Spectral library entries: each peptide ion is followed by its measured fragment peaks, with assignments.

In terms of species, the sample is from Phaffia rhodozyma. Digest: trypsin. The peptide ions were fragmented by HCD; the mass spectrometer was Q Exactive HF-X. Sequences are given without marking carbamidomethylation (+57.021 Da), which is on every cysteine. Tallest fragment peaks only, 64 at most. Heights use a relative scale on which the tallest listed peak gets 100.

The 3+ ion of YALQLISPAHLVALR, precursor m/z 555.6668
110.071 16 imm(H)
120.081 20
129.102 7
131.118 18
133.086 9
136.076 100 imm(Y)
141.102 7 internal PA-CO
157.133 9 internal AL-CO
169.097 7 internal PA
173.128 6 internal IS-CO
175.119 18 y1
184.073 16
185.128 7 internal AL
187.144 23
195.123 6
196.144 6
197.128 9
199.180 23 internal LI-CO
200.139 12
201.123 9 internal IS
207.113 80 a2
214.155 19 internal LQ-CO
215.139 11
224.139 7
225.123 11
227.175 14 internal LI
233.165 12
235.107 96 b2
242.150 71 internal LQ
261.160 7
283.175 7
313.186 18 internal ALQ
314.208 8 internal LIS
338.207 8
348.192 15 b3
354.729 35 y6++
359.240 13 y3
365.218 8
390.248 11 y7++
426.270 6 internal ALQL
433.934 8
438.774 75 y8++
457.306 24
458.308 30 y4
476.250 6 b4
482.290 94 y9++
506.272 8
538.832 21 y10++
571.392 35 y5
595.374 27 y11++
634.334 7
635.335 7
650.398 19 y12-H2O++
650.892 33 y12-NH3++
708.451 23 y6
747.418 6
748.419 7
779.487 13 y7
849.500 15
876.541 71 y8
895.488 18
963.572 73 y9
1076.657 28 y10
1189.740 13 y11
Posterior probability: 0.99